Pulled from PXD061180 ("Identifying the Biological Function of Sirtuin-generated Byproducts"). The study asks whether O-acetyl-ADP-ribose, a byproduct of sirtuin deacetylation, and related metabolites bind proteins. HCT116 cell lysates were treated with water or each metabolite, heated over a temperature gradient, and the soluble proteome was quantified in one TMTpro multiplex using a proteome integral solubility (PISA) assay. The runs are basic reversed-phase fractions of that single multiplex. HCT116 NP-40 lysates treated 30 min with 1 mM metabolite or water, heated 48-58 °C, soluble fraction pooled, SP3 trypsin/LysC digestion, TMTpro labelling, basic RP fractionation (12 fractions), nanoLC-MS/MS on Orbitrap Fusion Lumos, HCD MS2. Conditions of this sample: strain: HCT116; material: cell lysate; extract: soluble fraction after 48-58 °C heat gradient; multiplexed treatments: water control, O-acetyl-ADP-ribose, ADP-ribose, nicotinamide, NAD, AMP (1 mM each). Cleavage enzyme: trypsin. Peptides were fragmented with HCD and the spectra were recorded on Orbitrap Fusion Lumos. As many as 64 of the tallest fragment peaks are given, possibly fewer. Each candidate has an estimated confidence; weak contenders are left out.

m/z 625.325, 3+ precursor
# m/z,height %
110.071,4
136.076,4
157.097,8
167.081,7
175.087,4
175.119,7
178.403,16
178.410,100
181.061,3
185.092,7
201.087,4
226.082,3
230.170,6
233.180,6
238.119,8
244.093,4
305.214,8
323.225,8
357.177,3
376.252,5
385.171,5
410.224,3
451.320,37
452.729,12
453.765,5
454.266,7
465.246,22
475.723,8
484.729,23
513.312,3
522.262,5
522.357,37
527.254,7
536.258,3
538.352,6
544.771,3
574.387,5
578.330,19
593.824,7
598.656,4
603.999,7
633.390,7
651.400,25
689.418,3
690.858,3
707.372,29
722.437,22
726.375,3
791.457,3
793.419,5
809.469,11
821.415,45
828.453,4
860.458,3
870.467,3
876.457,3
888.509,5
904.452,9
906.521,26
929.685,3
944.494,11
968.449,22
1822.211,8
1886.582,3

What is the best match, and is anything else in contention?
* [+304.2071]-C[+57.0215]LENM[+15.9949]PSAEAK[+304.2071] - 99%

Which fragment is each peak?
451.320 y1, 522.357 y2, 651.400 y3, 722.437 y4, 809.469 y5, 906.521 y6, 453.765 y6^2, 465.246 b1, 578.330 b2, 707.372 b3, 821.415 b4, 968.449 b5, 633.390 y3-H2O, 791.457 y5-H2O, 888.509 y6-H2O, 904.452 b5-CH4SO, 793.419 a4, 157.097 int PS-CO, 167.081 int PS-H2O, 185.092 int PS, 201.087 int AE, 226.082 int EN-H2O, 244.093 int EN, 357.177 int LEN, 385.171 int PSAE, 305.214 tag ion

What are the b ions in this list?
b1, b2, b3, b4 and b5.

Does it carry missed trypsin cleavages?
No site was missed.

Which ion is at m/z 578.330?
What appears at m/z 578.330 is b2, namely the first 2 residues (CL), charge 1+.